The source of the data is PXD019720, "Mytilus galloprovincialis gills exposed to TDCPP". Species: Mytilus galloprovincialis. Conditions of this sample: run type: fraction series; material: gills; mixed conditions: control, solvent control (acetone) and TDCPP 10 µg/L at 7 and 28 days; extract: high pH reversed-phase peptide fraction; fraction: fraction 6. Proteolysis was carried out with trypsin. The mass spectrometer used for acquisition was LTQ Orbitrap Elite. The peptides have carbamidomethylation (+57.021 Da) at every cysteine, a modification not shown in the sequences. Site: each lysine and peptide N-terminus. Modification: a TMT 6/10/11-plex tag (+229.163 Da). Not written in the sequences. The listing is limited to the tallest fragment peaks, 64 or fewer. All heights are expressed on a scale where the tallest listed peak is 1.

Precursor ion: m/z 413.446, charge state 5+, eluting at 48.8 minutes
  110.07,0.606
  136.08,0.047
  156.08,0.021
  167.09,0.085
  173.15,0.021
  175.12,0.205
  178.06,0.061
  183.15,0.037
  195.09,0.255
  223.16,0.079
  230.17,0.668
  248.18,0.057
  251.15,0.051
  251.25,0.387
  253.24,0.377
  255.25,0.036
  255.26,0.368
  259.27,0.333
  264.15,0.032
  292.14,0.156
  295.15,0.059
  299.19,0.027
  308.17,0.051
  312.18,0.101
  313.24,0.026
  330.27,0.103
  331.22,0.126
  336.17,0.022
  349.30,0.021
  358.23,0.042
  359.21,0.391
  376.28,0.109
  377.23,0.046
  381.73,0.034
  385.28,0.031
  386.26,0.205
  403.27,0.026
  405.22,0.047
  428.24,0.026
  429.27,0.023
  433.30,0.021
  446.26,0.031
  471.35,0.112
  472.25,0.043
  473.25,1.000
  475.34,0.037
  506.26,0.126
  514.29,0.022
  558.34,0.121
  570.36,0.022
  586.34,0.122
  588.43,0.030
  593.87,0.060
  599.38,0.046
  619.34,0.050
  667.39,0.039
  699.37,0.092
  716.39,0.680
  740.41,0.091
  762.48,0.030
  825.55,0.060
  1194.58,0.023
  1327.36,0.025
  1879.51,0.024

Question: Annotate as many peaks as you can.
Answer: 175.12 y1 | 312.18 y2 | 506.26 y4 | 619.34 y5 | 716.39 y6 | 593.87 y8^2+ | 359.21 b1 | 473.25 b2 | 586.34 b3 | 740.41 b5 | 295.15 y2-17 | 699.37 y6-17 | 331.22 a1 | 558.34 a3 | 167.09 int GH-28 | 195.09 int GH | 223.16 int HL-28 | 251.15 int HL | 292.14 int PGH | 308.17 int GHL | 405.22 int IPGH | 471.35 int LK | 762.48 int PGHLK | 110.07 imm H | 230.17 tag ion

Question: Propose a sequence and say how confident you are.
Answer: ENIPGHLKPLGHHR
Chance of being right: 0.99
Not ruled out: none